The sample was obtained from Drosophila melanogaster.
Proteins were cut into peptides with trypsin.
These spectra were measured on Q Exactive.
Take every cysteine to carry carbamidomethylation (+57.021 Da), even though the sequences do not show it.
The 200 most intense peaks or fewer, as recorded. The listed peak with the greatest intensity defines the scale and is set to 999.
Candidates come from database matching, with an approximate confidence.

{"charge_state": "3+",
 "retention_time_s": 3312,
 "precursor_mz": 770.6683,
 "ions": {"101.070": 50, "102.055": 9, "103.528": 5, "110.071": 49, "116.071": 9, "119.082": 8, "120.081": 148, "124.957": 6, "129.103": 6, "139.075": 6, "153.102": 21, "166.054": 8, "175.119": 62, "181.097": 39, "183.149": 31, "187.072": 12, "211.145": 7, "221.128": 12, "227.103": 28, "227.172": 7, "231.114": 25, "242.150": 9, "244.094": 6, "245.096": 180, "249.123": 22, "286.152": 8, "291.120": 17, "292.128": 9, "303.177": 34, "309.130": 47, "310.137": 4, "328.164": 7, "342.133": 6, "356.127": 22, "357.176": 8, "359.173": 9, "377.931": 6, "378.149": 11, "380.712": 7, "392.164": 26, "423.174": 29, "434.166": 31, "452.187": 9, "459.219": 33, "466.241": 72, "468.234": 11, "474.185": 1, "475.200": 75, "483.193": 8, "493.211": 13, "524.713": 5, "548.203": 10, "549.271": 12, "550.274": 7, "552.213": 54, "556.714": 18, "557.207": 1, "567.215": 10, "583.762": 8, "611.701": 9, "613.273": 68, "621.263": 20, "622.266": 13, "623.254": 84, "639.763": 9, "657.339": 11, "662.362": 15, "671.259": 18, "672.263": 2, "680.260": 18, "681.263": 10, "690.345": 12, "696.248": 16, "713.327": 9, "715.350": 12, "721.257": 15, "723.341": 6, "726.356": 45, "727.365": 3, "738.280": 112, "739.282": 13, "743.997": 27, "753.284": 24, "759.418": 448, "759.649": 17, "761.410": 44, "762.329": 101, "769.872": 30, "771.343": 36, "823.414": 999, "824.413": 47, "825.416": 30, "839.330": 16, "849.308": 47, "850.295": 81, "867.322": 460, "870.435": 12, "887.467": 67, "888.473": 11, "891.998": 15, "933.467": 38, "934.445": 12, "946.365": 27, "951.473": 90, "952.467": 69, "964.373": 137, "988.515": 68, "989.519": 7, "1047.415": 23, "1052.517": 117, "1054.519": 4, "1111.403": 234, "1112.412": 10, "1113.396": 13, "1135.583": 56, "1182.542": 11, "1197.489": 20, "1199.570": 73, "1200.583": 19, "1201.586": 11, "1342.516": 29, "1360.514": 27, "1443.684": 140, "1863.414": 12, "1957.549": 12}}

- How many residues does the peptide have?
  Length: 19 residues.

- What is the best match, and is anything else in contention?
  #1 NGHNEADEPM[+15.9949]FTQPLM[+15.9949]YQR (confidence 0.99)

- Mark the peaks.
  101.070 = immonium Q, 102.055 = immonium E, 110.071 = immonium H, 120.081 = immonium F, 175.119 = y1, 183.149 = PL-CO internal, 187.072 = AD internal, 211.145 = PL internal, 221.128 = FT-CO internal, 227.103 = EP internal, 231.114 = FT-H2O internal, 244.094 = NE internal, 245.096 = PM[+15.9949] internal, 249.123 = FT internal, 286.152 = y2-NH3, 291.120 = b3-H2O, 292.128 = YQ internal, 303.177 = y2, 309.130 = b3, 310.137 = b3 isotope, 392.164 = PM[+15.9949]F internal, 423.174 = b4, 434.166 = b8^2+, 452.187 = HNEA internal, 466.241 = y3, 474.185 = b9-NH3^2+, 493.211 = PM[+15.9949]FT internal, 552.213 = b5, 613.273 = y4, 623.254 = b6, 662.362 = y5-CH4SO, 671.259 = b12-H2O^2+, 680.260 = b12^2+, 713.327 = y11-H2O^2+, 721.257 = b7-NH3, 726.356 = y5, 727.365 = y5 isotope, 738.280 = b7, 739.282 = b7 isotope, 759.418 = y6-CH4SO, 823.414 = y6, 824.413 = y6 isotope, 825.416 = y6 2nd isotope, 839.330 = a8, 849.308 = b8-H2O, 850.295 = b8-NH3, 867.322 = b8, 887.467 = y7-CH4SO, 888.473 = y7-CH4SO isotope, 934.445 = y7-NH3, 946.365 = b9-H2O, 951.473 = y7, 964.373 = b9, 988.515 = y8-CH4SO, 989.519 = y8-CH4SO isotope, 1047.415 = b10-CH4SO, 1052.517 = y8, 1111.403 = b10, 1112.412 = b10 isotope, 1135.583 = y9-CH4SO, 1182.542 = y9-NH3, 1199.570 = y9, 1200.583 = y9 isotope, 1201.586 = y9 2nd isotope, 1342.516 = b12-NH3, 1443.684 = y11

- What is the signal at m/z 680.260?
  The peak at m/z 680.260 comes from b12^2+, that is, the first 12 residues (NGHNEADEPMFT), charge 2+.